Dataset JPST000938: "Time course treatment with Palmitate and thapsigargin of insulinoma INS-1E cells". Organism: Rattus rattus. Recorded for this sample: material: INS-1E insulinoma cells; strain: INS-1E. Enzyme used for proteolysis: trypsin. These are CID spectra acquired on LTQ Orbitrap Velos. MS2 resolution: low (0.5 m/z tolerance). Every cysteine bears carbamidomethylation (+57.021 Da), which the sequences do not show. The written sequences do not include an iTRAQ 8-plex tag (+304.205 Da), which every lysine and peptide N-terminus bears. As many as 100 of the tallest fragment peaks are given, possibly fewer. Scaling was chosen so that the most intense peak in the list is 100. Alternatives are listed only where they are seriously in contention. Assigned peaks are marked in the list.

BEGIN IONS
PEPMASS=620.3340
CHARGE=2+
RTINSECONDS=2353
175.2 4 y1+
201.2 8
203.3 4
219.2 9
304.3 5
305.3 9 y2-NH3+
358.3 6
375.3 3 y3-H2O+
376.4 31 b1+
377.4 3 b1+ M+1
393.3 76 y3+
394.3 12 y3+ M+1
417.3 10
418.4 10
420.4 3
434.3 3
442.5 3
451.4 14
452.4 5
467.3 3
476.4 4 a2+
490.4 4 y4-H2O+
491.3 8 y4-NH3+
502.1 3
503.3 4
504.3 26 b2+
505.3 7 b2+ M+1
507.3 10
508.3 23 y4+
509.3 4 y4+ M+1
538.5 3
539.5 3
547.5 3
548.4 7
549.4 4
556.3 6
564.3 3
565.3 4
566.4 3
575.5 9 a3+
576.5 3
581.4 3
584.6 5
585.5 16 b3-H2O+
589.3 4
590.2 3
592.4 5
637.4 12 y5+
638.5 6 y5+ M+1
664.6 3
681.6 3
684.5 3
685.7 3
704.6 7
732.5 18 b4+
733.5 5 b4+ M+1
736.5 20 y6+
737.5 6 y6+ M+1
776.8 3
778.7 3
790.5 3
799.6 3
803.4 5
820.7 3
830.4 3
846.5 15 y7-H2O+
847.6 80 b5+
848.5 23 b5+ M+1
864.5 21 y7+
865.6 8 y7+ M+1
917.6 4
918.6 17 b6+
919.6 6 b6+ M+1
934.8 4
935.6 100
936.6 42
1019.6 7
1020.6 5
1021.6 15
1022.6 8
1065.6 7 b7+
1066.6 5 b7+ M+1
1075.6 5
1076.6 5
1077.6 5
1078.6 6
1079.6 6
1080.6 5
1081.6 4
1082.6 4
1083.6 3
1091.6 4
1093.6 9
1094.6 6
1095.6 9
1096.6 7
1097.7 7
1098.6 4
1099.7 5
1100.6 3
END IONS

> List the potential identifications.
AQVEDAFR - near certain